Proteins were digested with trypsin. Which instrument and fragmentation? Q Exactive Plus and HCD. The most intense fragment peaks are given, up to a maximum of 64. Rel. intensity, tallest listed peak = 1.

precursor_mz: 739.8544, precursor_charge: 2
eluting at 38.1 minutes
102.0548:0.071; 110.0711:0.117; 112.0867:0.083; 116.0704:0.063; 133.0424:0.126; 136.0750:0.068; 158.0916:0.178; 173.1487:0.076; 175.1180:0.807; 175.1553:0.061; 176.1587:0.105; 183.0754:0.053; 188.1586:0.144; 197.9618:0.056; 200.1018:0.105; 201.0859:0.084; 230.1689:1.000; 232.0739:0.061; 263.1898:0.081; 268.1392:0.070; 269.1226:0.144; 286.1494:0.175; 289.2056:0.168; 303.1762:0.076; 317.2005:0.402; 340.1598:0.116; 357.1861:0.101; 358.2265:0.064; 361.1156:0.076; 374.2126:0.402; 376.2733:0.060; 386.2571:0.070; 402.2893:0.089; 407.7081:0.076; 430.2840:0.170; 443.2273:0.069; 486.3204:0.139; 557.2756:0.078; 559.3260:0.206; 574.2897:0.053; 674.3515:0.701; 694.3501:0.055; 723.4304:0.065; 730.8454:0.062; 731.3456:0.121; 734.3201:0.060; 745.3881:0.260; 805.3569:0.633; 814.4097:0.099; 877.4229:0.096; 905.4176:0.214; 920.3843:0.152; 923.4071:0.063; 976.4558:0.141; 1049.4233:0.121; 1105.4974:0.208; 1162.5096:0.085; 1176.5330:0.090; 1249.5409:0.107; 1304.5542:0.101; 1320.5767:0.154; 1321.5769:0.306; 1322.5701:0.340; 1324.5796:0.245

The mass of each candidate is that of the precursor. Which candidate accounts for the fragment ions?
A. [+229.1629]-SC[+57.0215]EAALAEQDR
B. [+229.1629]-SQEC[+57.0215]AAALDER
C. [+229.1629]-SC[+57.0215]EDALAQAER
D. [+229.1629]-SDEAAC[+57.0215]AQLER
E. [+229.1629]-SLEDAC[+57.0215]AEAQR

Answer: E
Matched fragment ions of the b and y series: 3 for A, 8 for B, 6 for C, 3 for D and 18 for E.

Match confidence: secure
Fragment annotation:
102.0548	immonium E
112.0867	immonium R-NH3
133.0424	immonium C(cam)
158.0916	y1-NH3
175.1180	y1
183.0754	int. AE-H2O
200.1018	int. AQ
201.0859	int. AE
230.1689	intact tag
232.0739	int. AC[+57.0215]
286.1494	y2-NH3
289.2056	a1
303.1762	y2
317.2005	b1
357.1861	y3-NH3
361.1156	int. C[+57.0215]AE
374.2126	y3
402.2893	a2
430.2840	b2
559.3260	b3
574.2897	y5
674.3515	b4
730.8454	p-H2O²⁺
731.3456	p-NH3²⁺
734.3201	y6
745.3881	b5
805.3569	y7
877.4229	a6
905.4176	b6
920.3843	y8
976.4558	b7
1049.4233	y9
1105.4974	b8
1162.5096	y10
1176.5330	b9